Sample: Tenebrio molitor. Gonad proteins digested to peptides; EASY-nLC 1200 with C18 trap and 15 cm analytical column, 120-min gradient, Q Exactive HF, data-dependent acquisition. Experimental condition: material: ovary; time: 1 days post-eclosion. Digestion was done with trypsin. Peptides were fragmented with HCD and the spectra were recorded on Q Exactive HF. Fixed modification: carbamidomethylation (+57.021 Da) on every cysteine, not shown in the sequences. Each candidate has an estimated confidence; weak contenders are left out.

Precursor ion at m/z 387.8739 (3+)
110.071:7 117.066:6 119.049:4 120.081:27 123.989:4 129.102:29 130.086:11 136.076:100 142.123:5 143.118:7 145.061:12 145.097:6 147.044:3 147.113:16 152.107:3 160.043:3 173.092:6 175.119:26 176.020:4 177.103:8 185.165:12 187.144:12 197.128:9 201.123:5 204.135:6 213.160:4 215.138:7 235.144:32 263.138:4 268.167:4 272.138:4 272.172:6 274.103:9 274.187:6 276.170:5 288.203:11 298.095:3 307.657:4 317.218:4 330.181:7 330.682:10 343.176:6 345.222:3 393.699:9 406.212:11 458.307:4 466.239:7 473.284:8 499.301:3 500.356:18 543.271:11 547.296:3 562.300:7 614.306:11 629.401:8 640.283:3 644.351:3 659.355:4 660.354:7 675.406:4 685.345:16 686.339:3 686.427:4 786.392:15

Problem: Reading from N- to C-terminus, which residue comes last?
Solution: That is lysine (K).

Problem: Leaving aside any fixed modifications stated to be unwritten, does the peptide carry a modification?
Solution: No modification to report.

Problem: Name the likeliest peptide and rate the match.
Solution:
1) YVLTAAHCVK [near certain, 99%]

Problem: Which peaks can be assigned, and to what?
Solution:
| m/z | ion |
|---|---|
| 136.08 | imm Y |
| 235.14 | a2 |
| 129.10 | y1-H2O |
| 147.11 | y1 |
| 685.35 | y6 |
| 786.39 | y7 |
| 185.17 | internal VL-CO |
| 187.14 | internal LT-CO |
| 130.09 | y1-NH3 |
| 543.27 | y4 |
| 406.21 | y3 |
| 614.31 | y5 |
| 393.70 | y7++ |
| 197.13 | internal LT-H2O |
| 110.07 | imm H |
| 215.14 | internal LT |
| 343.18 | y6++ |
| 145.10 | internal TA-CO |
| 173.09 | internal TA |
| 213.16 | internal VL |
| 263.14 | b2 |
| 272.14 | y4++ |
| 307.66 | y5++ |
| 298.10 | internal HC |

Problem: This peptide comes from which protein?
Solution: CLIP domain-containing serine protease (GEV33_012792, A0A8J6H8L3), residues 516 to 525 (shared; other genes: 4).

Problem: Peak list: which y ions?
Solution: y1, y3, y4, y5, y6 and y7.

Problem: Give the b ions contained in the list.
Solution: b2.

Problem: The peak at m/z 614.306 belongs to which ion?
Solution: The ion observed at m/z 614.306 is y5. It represents the last 5 residues (AHCVK), charge 1+.